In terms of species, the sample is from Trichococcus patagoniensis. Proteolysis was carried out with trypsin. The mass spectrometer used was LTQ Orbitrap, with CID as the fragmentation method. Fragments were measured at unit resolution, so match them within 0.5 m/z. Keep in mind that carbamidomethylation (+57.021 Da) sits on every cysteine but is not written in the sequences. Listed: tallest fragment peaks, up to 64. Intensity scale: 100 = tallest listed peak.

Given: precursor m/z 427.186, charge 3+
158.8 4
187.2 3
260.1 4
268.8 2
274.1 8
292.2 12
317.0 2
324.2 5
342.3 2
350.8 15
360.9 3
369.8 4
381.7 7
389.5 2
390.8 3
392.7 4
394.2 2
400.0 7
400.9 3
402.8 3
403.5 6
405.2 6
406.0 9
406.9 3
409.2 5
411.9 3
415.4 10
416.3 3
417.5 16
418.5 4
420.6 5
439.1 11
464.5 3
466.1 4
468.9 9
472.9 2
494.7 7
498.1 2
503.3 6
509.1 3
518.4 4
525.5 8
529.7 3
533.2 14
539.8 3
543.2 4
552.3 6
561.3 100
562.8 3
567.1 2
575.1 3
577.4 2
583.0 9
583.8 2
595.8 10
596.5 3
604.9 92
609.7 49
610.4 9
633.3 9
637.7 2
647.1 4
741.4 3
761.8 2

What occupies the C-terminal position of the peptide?
R = arginine.

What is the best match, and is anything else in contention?
ASGHFM[Oxidation]DDEVR
Assignment confidence: firm
Also possible: none

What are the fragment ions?
  274.1 y2+
  518.4 y4+
  633.3 y5+
  533.2 y8++
  561.3 y9++
  604.9 y10++
  647.1 b6+
  439.1 b8++
  595.8 y10-H2O++

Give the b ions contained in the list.
b6 and b8.

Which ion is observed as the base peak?
That peak, m/z 561.3, is y9++: the last 9 residues (GHFMDDEVR), charge 2+.

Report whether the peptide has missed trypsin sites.
No missed cleavages.

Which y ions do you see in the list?
y2, y4, y5, y8, y9 and y10.